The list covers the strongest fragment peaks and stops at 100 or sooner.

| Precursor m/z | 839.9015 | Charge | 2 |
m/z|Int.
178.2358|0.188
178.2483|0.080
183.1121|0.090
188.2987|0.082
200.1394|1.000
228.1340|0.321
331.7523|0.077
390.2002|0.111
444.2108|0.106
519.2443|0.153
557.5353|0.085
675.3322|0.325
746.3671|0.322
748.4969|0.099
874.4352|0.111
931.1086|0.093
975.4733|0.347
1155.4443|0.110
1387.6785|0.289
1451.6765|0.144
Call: NITDLM(+15.99)TQAGVENEK (confident)
Molecular formula: C68H115N19O28S | Monoisotopic mass: 1677.7880 Da | Cleavages seen: 8 of 14 | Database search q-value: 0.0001
Ions assigned:
- 390.2002: y3
- 519.2443: y4
- 675.3322: y6
- 746.3671: y7
- 874.4352: y8
- 975.4733: y9
- 1451.6765: y13
- 228.1340: b2
- 444.2108: b4
- 1387.6785: y13-CH4SO
- 200.1394: a2

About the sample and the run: Species in the dataset: Spodoptera frugiperda and Trichoplusia ni. Sample conditions: strain: High Five; material: cells; extract: tryptic peptides, high pH reversed-phase prefractionated; method: MaxQuant Andromeda peak list, HCD FTMS. The sample was digested using trypsin. Processing: isotope clusters collapsed and converted to charge 1; other peaks left as measured.